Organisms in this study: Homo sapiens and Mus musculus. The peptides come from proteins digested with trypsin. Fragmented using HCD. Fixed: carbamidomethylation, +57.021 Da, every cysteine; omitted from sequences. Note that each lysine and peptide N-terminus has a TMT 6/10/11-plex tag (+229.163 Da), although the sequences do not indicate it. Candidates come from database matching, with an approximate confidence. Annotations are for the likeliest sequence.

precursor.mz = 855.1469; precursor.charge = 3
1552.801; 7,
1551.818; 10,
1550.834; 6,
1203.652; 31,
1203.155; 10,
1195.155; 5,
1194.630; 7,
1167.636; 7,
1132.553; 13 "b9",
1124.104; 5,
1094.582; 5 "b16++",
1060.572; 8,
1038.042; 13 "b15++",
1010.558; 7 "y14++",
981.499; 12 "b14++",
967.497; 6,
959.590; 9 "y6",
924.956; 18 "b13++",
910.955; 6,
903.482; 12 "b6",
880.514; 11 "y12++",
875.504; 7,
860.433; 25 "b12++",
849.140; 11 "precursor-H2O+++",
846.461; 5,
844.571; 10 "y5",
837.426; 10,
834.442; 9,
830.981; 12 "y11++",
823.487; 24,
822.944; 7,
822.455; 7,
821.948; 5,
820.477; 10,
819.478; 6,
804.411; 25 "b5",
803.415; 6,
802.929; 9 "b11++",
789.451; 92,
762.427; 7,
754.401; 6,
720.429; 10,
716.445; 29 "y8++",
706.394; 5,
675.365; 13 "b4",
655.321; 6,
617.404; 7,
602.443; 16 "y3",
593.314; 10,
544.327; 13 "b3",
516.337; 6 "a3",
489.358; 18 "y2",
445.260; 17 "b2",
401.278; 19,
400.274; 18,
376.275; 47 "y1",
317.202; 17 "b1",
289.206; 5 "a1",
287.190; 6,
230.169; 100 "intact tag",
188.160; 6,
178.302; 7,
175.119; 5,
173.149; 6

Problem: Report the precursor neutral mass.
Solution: 2562.419 Da, where the mass equals 3 times (m/z − 1.00728).

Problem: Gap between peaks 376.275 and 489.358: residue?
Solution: The distance between the peaks is 113.083, which fits the residue mass of leucine or isoleucine (L/I), 113.084.

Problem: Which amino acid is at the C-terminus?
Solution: The residue is lysine (K).

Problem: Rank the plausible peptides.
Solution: SQVMEVGGDKDDEIILK
Conf.: 99%

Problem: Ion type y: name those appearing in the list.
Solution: y1, y2, y3, y5, y6, y8, y11, y12 and y14.

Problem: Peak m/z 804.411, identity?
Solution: The m/z 804.411 peak is b5, meaning the first 5 residues (SQVME), charge 1+.

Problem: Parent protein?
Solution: MKI67 FHA domain-interacting nucleolar phosphoprotein (Nifk, Q91VE6, Mus musculus), residues 270 to 286.